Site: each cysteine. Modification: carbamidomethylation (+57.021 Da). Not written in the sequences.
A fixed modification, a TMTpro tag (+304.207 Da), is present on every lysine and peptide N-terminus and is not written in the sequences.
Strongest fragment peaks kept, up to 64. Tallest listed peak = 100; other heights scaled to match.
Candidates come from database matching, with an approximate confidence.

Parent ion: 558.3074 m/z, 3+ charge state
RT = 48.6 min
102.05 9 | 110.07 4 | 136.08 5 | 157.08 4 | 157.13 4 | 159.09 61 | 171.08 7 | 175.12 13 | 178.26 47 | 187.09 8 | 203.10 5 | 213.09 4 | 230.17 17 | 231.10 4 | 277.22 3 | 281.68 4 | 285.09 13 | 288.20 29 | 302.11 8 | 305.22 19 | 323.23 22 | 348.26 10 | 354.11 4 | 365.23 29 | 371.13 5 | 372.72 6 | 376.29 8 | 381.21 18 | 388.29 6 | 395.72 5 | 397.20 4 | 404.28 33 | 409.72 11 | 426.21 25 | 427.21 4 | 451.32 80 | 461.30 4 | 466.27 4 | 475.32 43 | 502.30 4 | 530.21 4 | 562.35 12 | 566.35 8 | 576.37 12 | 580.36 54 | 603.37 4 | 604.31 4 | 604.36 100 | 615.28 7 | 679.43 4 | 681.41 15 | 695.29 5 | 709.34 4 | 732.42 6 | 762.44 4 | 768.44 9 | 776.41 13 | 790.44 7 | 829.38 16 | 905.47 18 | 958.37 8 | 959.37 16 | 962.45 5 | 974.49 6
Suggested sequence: VAEWDSTEK
Chance of being right: 0.99
Also possible: none in contention
PTMs: only the fixed ones; Chemical formula: C62[13C]14H119N13[15N]4O24; Error: +2.3 ppm; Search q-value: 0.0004; Protein match: Rho guanine nucleotide exchange factor 10-like protein (Arhgef10l, A2AWP8); Protein's organism: Mus musculus; Neutral mass: 1671.900 Da; Residues the ladder does not order: none
Identified fragments: y1 +K 451.32, y2 +E 580.36, y3 +T 681.41, y4 +S 768.44, b1 +V 404.28, b2 +A 475.32, b3 +E 604.36, b4 +W 790.44, b5 +D 905.47, y2-H2O 562.35, y2-H2O++ 281.68, b6-H2O 974.49, a1 376.29, a3 576.37, a4 762.44, internal TE-CO 203.10, internal TE-H2O 213.09, internal TE 231.10, internal WD 302.11, E immonium 102.05, W immonium 159.09, tag ion 305.22

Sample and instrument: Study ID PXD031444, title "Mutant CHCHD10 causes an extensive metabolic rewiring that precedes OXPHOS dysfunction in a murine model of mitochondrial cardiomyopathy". The sample derives from Mus musculus. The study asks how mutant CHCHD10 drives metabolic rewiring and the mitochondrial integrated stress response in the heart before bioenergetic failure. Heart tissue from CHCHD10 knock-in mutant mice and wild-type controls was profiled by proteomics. Sample conditions: material: heart. The digest was prepared with trypsin. Fragmentation was carried out by HCD, with Orbitrap Fusion Lumos as the instrument.